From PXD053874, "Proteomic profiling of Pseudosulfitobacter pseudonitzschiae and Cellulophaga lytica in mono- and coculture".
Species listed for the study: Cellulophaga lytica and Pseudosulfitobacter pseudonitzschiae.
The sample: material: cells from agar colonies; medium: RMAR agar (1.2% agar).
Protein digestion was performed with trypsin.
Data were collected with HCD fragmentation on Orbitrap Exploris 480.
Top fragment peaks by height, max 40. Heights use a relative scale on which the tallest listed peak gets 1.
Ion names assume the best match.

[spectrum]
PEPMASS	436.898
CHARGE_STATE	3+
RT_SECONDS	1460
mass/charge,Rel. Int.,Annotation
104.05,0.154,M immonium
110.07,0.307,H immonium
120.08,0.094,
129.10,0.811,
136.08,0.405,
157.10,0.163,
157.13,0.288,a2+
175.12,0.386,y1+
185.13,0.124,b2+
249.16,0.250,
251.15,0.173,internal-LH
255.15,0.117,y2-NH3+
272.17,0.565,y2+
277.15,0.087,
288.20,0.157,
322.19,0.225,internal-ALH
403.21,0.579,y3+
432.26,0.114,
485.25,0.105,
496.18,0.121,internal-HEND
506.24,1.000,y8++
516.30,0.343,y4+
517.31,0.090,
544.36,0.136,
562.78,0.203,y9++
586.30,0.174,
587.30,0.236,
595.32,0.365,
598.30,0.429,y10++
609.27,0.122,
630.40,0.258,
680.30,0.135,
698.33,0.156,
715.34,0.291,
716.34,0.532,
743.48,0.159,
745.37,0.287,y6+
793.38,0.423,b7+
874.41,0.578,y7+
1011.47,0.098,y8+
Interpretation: LALHENDLMPR, almost certain, 99%
Formula: C56H93N17O17S | Cleavages seen: 9 of 10 | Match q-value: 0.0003 | Protein: Two component transcriptional regulator, winged helix family (Celly_3283, F0RF83) | Peptide ends: one end was not made by the enzyme